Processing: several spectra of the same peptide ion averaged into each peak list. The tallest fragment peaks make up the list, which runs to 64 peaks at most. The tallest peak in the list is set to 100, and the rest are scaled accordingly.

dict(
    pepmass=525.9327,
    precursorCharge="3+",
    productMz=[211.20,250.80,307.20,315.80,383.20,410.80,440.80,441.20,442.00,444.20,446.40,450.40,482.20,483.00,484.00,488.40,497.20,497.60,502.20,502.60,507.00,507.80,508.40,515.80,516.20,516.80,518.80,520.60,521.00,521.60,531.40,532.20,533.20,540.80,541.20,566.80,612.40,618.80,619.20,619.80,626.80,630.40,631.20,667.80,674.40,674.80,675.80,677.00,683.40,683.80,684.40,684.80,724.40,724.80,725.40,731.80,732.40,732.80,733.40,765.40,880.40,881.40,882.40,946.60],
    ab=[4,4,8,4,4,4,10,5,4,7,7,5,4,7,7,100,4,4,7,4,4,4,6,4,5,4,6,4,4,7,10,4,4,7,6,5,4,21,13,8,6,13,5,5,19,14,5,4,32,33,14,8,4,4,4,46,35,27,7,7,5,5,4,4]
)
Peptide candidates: {"LPEGVSISYVSHC(+57.02)K": "99%"}
PTMs: carbamidomethylation on C13; Molecular formula: C69H110N18O22S; Monoisotopic mass: 1574.7763 Da; Bond coverage: 9 of 13
Fragment annotation:
211.20,b2+
307.20,y2+
440.80,y7++
444.20,y3+
488.40,y13+++ or y8-H2O++
531.40,y4+
540.80,y9++
612.40,y5-H2O+
618.80,y11++
630.40,y5+
674.40,y12-H2O++
683.80,y12++
731.80,y13++
880.40,y7+
946.60,b9+

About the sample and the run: The sample originates from Danio rerio. Acquired with CID fragmentation. Fragment m/z values are accurate only to about 0.5.